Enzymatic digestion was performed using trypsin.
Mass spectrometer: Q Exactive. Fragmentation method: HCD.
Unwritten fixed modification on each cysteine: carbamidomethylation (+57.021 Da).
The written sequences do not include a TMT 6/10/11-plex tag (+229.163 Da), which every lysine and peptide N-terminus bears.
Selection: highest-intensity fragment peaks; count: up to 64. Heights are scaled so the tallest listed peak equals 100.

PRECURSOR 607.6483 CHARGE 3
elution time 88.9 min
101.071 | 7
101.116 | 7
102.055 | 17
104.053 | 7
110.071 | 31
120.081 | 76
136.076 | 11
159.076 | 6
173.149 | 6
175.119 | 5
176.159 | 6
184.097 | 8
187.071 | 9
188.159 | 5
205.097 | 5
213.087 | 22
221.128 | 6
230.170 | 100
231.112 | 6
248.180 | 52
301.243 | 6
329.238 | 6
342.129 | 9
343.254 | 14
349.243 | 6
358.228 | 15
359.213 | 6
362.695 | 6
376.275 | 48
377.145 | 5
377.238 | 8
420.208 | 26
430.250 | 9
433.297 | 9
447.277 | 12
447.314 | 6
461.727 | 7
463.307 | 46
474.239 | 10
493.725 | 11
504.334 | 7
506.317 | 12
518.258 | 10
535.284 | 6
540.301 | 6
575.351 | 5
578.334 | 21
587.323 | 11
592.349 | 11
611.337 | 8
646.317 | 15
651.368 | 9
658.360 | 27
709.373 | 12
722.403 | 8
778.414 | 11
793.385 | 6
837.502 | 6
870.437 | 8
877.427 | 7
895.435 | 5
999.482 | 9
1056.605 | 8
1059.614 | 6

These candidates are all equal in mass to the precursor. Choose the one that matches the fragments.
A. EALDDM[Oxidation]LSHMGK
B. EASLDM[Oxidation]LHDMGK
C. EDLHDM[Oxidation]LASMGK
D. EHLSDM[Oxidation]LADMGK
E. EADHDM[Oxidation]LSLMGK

EDLHDM[Oxidation]LASMGK (C). Match counts for b and y ions: 5 for A, 4 for B, 10 for C, 3 for D and 4 for E.

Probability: 0.99
Marked peaks: 230.170 intact tag, 376.275 y1, 110.071 Imm-H, 420.208 b5++, 102.055 Imm-E, 493.725 b6++, 587.323 b3, 474.239 b2, 651.368 y4, 433.297 y2, 722.403 y5, 104.053 Imm-M, 362.695 b4++, 359.213 b1